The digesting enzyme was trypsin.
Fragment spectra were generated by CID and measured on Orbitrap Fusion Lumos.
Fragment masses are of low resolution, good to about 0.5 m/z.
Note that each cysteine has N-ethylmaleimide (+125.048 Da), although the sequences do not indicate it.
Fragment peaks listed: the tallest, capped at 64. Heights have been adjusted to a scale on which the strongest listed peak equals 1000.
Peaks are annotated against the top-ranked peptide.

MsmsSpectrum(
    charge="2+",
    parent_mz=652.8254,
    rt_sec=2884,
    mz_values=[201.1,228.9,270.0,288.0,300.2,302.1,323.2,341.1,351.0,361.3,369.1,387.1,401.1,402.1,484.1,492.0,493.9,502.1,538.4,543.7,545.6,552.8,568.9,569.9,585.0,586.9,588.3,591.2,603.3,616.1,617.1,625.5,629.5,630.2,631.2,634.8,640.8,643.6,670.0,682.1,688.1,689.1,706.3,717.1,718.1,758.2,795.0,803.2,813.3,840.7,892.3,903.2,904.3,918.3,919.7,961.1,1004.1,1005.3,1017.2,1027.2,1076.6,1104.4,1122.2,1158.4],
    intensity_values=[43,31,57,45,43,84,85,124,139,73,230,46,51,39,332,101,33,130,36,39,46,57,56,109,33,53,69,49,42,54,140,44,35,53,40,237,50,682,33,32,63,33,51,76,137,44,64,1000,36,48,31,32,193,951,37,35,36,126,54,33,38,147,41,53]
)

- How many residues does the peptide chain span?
  12 residues in total.

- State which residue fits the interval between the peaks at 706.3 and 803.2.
  Here the gap is 96.9, a match for proline (P) with its residue mass of 97.1.

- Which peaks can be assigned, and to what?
  492.0 -> y4 | 591.2 -> y5 | 706.3 -> y6 | 803.2 -> y7 | 918.3 -> y8 | 1104.4 -> y10 | 588.3 -> y11++ | 288.0 -> b3 | 387.1 -> b4 | 502.1 -> b5 | 813.3 -> b8 | 688.1 -> y6-H2O | 270.0 -> b3-H2O | 369.1 -> b4-H2O | 484.1 -> b5-H2O | 1027.2 -> b10-H2O | 643.6 -> prec-H2O++

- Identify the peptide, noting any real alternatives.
  1) EASVDPDVMTIK, probability 99%

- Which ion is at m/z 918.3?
  You are looking at y8 at m/z 918.3, which corresponds to the last 8 residues (DPDVMTIK), charge 1+.

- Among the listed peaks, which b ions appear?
  b3, b4, b5 and b8.